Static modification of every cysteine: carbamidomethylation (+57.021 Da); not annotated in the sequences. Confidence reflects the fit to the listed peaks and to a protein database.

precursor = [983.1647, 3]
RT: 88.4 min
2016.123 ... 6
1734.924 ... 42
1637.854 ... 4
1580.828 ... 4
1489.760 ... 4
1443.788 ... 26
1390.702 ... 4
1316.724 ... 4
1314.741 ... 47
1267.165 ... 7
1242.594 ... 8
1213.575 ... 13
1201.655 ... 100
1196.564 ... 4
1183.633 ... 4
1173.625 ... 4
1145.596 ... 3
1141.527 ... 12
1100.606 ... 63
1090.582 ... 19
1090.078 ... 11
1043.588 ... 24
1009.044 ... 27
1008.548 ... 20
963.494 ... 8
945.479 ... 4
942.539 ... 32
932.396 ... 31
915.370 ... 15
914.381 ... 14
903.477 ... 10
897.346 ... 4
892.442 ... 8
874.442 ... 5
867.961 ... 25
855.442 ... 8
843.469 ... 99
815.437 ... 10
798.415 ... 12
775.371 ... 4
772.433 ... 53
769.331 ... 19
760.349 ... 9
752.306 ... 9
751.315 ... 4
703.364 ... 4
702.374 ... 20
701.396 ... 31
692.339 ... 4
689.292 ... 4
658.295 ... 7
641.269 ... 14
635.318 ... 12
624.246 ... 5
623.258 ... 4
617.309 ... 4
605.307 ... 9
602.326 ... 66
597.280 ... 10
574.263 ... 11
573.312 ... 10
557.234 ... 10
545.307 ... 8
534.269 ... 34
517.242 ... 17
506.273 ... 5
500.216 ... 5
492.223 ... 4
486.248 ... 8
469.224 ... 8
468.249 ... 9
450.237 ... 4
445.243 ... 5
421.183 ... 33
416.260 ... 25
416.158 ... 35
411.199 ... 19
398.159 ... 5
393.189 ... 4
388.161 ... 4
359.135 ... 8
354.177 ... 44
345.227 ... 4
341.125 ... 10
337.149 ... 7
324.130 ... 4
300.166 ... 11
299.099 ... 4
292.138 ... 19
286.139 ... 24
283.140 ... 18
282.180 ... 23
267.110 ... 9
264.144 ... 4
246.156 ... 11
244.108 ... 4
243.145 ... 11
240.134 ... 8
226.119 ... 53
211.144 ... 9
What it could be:
- GDWGPQQYPLAPGHEITGTVAAVGEAVAR	very strong, 99%
Mods: none; Chemical formula: C131H199N37O41; Error: +3.3 ppm; Share of listed intensity explained: 80%; Bond coverage: 23 of 28; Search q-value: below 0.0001; Measured neutral mass: 2946.472 Da; Order not fixed by the main ion series: G1-W3, P5-Q6, P9-L10, A28-R29
Annotation: 1201.655 is y13+; 843.469 is y9+; 602.326 is y6+; 1100.606 is y12+; 772.433 is y8+; 226.119 is int(PQ); 1314.741 is y14+; 354.177 is int(PQQ); 1734.924 is y18+; 416.158 is b4+; 534.269 is int(PGHEI); 421.183 is int(PGHE); 942.539 is y10+; 932.396 is b8+; 701.396 is y7+; 1009.044 is y21++ 13C; 1443.788 is y15+; 867.961 is y18++; 416.260 is y4+; 1043.588 is y11+; 286.139 is int(VGE); 282.180 is int(PLA); 1008.548 is y21++; 411.199 is int(GPQQ); 769.331 is b7+; 1090.582 is y22++ 13C; 283.140 is int(GPQ); 517.242 is int(PQQY); 915.370 is b8-NH3+; 641.269 is b6+; 914.381 is b8-H2O+; 1213.575 is b11+; 635.318 is int(PGHEIT); 1090.078 is y22++; 246.156 is y2+; 903.477 is y19++; 573.312 is int(PLAPGH); 341.125 is b3-H2O+; 267.110 is int(HE); 752.306 is b7-NH3+; 211.144 is int(PL); 469.224 is int(WGPQ); 359.135 is b3+; 545.307 is y5+; 445.243 is int(YPLA); 624.246 is b6-NH3+; 623.258 is b6-H2O+; 1637.854 is y17+; 388.161 is a4+; 244.108 is int(WG); 751.315 is b7-H2O+; 345.227 is y3+; 1183.633 is y13-H2O+; 1580.828 is y16+; 324.130 is int(GHE); 1145.596 is y23-NH3++

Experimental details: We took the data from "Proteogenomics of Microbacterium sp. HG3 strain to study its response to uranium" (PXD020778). The sample is from Microbacterium sp. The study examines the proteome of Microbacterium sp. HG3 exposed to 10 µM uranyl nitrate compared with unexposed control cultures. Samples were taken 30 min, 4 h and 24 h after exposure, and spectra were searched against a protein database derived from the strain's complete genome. Sample conditions: strain: HG3. Proteins were subjected to digestion with trypsin. Measurements were performed with Q Exactive HF as the instrument.